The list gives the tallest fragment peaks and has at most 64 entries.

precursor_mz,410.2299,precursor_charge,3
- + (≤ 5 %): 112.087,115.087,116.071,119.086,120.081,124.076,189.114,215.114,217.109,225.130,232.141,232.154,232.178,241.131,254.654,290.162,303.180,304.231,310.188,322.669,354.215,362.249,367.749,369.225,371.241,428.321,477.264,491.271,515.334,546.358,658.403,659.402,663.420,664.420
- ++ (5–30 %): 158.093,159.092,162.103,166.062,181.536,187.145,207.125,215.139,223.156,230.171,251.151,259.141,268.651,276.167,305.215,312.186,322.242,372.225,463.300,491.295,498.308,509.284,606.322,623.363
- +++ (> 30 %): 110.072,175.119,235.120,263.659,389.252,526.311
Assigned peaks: 175.119 y(1) | 276.167 y(2) | 389.252 y(3) | 526.311 y(4) | 263.659 y(4)^2+ | 623.363 y(5) | 312.186 y(5)^2+ | 491.295 b(1) | 606.322 b(2) | 477.264 b(5)^2+ | 158.093 y(1)-NH3 | 259.141 y(2)-NH3 | 371.241 y(3)-H2O | 372.225 y(3)-NH3 | 509.284 y(4)-NH3 | 254.654 y(4)-H2O^2+ | 303.180 y(5)-H2O^2+ | 463.300 a(1) | 187.145 int. LT-CO | 207.125 int. PH-CO | 215.139 int. LT | 223.156 int. HL-CO | 235.120 int. PH | 251.151 int. HL | 110.072 H immonium | 112.087 R-NH3 immonium | 159.092 W immonium | 305.215 whole tag
Best candidate: [TMTpro]-WDPHLTR (firm, 99%)
Modified residues: a TMTpro tag on the N-terminus
Precursor mass error: -0.5 ppm
Cleavages seen: 6 of 6
Protein's organism: Mus musculus
Measured neutral mass: 1227.668 Da
Stretches of unproven order: none

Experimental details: The sample was obtained from Mus musculus. Enzymatic digestion was performed using trypsin. MS/MS acquired on Orbitrap Fusion.